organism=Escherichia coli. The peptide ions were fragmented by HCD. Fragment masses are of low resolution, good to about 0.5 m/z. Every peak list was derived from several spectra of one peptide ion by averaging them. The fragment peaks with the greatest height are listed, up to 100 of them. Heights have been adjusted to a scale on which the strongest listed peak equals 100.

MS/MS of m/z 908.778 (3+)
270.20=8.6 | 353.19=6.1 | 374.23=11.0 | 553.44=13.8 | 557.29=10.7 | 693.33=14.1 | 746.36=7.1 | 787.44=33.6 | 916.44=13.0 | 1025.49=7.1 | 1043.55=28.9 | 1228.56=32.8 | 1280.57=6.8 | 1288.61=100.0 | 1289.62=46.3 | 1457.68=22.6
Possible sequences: {"ASPVSLGVPSEATANN[Deamidated]GQQQQVQEQR": "low, 50%", "ASPVSLGVPSEATAN[Deamidated]NGQQQQVQEQR": "very low, 5%"}
The fragments leave the site open.
Explained peaks (top candidate):
787.44  y_6
1043.55  y_8
1228.56  y_10
1457.68  y_12
1025.49  y_8-18
693.33  b_8-18